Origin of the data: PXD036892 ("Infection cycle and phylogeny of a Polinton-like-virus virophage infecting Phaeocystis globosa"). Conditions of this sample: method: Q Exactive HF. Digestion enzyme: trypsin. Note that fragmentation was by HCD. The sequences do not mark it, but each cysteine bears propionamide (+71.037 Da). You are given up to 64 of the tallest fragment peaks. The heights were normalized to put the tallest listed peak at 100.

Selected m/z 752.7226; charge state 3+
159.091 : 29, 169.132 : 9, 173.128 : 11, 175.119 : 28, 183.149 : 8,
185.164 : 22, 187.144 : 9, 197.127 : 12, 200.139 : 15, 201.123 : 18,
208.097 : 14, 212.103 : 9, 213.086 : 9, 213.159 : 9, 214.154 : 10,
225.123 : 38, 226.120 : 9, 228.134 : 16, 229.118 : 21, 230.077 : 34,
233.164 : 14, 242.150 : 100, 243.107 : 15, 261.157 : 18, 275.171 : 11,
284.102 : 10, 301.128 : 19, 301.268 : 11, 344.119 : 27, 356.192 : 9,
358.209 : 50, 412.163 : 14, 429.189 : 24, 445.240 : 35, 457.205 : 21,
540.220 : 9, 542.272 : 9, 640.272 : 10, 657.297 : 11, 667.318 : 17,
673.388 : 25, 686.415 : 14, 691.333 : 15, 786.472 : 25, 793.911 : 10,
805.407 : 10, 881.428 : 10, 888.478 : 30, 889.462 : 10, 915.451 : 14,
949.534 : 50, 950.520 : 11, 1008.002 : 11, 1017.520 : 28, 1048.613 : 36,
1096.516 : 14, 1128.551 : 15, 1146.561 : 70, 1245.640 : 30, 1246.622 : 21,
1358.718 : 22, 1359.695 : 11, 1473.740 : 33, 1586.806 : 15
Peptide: IQWNQLDLVEESDKLSPNK [very strong, 99%]
PTMs: none
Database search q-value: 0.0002
Protein match: Ycf80 (ycf80, R9ZTZ5)
Location: 47-65
Order not shown by the fragments: I1-Q2, W3-N4, S12-D13, K14-L15, N18-K19
Peak identities: immonium W 159.091, int LS-CO 173.128, int LV-CO 185.164, int LS 201.123, int PN 212.103, int LV 213.159, a(2) 214.154, b(2)-NH3 225.123, int LD 229.118, b(2) 242.150, int NQ 243.107, y(2) 261.157, int WN 301.128, int NQL 356.192, y(3) 358.209, int QWN 429.189, y(4) 445.240, b(4) 542.272, y(6) 686.415, y(14)^2 793.911, y(8) 888.478, y(17)^2 1008.002, y(9) 1017.520, y(10)-H2O 1128.551, y(10) 1146.561, y(11) 1245.640, y(12) 1358.718, y(13) 1473.740